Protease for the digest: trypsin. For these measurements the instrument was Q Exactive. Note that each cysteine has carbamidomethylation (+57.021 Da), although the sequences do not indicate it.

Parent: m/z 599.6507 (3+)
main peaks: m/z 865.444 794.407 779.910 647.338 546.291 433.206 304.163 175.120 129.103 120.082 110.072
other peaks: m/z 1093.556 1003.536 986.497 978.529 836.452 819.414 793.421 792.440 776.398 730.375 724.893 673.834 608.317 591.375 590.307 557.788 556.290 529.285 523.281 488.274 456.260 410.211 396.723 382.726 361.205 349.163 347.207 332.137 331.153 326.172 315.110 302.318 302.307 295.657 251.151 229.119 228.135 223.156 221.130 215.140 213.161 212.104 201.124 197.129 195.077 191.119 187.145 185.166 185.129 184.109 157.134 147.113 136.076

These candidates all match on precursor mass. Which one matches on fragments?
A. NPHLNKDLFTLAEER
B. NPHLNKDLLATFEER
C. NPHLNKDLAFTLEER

C, sequence NPHLNKDLAFTLEER. Matched b and y ions: 13 for A, 12 for B and 16 for C.

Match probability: 99%
Peak assignments:
| m/z | ion |
|---|---|
| 110.072 | immonium H |
| 120.082 | immonium F |
| 157.134 | int LA-CO |
| 175.120 | y1 |
| 184.109 | a2 |
| 185.129 | int LA |
| 187.145 | int TL-CO |
| 195.077 | b2-NH3 |
| 197.129 | int TL-H2O |
| 201.124 | int DL-CO |
| 212.104 | b2 |
| 215.140 | int TL |
| 223.156 | int HL-CO |
| 228.135 | int LN |
| 229.119 | int DL |
| 251.151 | int HL |
| 304.163 | y2 |
| 331.153 | b3-H2O |
| 332.137 | b3-NH3 |
| 349.163 | b3 |
| 410.211 | b7^2 |
| 433.206 | y3 |
| 529.285 | y13^3 |
| 546.291 | y4 |
| 647.338 | y5 |
| 724.893 | y12^2 |
| 776.398 | y6-H2O |
| 793.421 | y13^2 |
| 794.407 | y6 |
| 819.414 | b7 |
| 865.444 | y7 |
| 978.529 | y8 |
| 1003.536 | b9 |
| 1093.556 | y9 |